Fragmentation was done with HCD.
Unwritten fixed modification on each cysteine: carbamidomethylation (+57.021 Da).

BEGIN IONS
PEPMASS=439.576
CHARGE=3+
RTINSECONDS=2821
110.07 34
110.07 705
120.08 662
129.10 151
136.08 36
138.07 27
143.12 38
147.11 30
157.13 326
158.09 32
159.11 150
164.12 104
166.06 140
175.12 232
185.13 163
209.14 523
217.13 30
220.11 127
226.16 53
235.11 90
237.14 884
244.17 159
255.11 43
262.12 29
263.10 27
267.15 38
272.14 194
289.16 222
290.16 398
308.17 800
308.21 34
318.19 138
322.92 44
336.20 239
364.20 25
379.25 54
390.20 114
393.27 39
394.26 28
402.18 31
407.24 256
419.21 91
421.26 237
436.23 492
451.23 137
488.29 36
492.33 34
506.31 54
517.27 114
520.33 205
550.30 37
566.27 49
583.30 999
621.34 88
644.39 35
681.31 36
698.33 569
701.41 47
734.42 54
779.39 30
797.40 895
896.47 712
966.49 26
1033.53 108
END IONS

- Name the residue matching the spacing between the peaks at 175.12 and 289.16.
  Observed difference: 114.04. Matching residue: asparagine (N). Residue mass: 114.04.

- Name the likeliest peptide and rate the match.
  IAVHVVDFFNR
Reliability: confident, 99%
Lower-ranked matches: nothing close

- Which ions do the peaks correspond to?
  583.30 is y4 | 797.40 is y6 | 237.14 is VH internal | 308.17 is AVH internal | 896.47 is y7 | 110.07 is immonium H | 120.08 is immonium F | 698.33 is y5 | 209.14 is VH-CO internal | 436.23 is y3 | 157.13 is a2 | 407.24 is AVHV internal | 336.20 is VHV internal | 421.26 is b4 | 175.12 is y1 | 289.16 is y2 | 520.33 is b5 | 272.14 is y2-NH3 | 185.13 is b2 | 451.23 is HVVD internal | 517.27 is y8^2+ | 1033.53 is y8 | 419.21 is y3-NH3 | 235.11 is DF-CO internal | 734.42 is b7 | 566.27 is y4-NH3 | 681.31 is y5-NH3 | 492.33 is a5 | 158.09 is y1-NH3 | 779.39 is y6-H2O | 262.12 is FN internal | 263.10 is DF internal

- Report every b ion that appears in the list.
  b2, b4, b5 and b7.

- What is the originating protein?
  MOB kinase activator 3C (MOB3C, Q70IA8), residues 60 to 70.

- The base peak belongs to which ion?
  m/z 583.30: y4, the last 4 residues (FFNR), charge 1+.

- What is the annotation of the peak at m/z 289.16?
  m/z 289.16 is labelled y2, which refers to the last 2 residues (NR), charge 1+.